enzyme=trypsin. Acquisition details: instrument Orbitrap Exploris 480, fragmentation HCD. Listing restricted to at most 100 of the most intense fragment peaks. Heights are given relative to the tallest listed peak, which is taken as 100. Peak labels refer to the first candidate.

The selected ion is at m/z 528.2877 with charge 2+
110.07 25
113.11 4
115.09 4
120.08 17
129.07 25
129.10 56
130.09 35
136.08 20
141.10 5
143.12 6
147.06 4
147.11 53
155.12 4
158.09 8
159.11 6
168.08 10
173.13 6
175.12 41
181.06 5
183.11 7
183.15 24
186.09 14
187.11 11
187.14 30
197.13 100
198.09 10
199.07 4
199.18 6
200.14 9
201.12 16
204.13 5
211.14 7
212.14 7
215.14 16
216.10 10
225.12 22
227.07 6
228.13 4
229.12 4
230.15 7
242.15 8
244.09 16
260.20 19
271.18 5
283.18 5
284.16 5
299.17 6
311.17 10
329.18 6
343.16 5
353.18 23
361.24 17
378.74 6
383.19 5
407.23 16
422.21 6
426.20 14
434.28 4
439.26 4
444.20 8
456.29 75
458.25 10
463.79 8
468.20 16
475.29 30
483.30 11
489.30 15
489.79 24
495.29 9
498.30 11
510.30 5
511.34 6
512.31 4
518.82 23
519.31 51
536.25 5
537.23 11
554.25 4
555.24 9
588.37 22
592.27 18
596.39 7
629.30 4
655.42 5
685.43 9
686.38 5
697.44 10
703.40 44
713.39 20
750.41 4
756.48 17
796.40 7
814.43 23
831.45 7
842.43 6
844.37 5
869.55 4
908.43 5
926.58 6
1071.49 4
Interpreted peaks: 147.11 -> y1 +K, 260.20 -> y2 +I, 361.24 -> y3 +T, 475.29 -> y4 +N, 588.37 -> y5 +L, 703.40 -> y6 +D, 831.45 -> y7 +Q, 225.12 -> b2 +[Glu->pyro-Glu]-EI, 353.18 -> b3 +Q, 468.20 -> b4 +D, 129.10 -> y1-H2O, 130.09 -> y1-NH3, 686.38 -> y6-NH3, 814.43 -> y7-NH3, 407.23 -> y7-H2O 2+, 197.13 -> a2, 311.17 -> LNT-H2O internal, 329.18 -> LNT internal, 343.16 -> DLN internal
Ranking:
1) [Glu->pyro-Glu]-EIQDLNTIK - 0.75
2) something unlisted - 0.25
Neutral mass: 1054.561 Da